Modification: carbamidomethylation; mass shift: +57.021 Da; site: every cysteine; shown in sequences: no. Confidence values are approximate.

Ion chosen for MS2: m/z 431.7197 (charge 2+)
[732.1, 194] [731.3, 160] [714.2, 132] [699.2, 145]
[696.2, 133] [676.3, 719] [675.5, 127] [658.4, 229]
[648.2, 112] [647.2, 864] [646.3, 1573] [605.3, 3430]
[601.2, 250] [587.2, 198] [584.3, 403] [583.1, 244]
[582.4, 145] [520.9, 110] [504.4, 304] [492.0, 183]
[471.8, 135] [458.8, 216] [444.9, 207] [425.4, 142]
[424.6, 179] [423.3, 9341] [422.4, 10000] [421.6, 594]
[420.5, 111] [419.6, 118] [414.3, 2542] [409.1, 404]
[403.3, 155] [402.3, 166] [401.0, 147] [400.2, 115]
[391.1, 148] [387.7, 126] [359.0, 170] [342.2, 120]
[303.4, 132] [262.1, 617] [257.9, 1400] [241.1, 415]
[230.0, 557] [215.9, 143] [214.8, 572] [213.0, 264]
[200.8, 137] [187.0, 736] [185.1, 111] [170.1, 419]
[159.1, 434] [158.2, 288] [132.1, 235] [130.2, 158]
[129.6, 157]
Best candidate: WATIEDK, 99%
Mods: none | Precursor error: +1.9 ppm | Explained intensity: 43% | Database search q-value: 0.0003 | Source protein: Glycoside hydrolase family 2 sugar binding (Amuc_0290, B2UMS6) | Protein positions: 131-137 | Species: Akkermansia muciniphila | Order not fixed by the main ion series: I4-E5, D6-K7
Peaks accounted for: parent-H2O++ at 422.4 | y5 at 605.3 | b2 at 257.9 | y6 at 676.3 | y2 at 262.1 | a2 at 230.0 | y4 at 504.4 | b5 at 601.2 | b5-H2O at 583.1 | y6-H2O at 658.4

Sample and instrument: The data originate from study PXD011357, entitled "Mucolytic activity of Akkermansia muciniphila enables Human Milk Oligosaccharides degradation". Sample species: Akkermansia muciniphila ATCC BAA-835. Recorded for this sample: strain: Muc T (ATCC BAA-835); material: cells; genotype: wild type; medium: basal medium with 0.5% purified mucin; time: 15 h. Digestion was done with trypsin. How were the spectra acquired? On LTQ Orbitrap, using CID. Fragment m/z values are accurate only to about 0.5.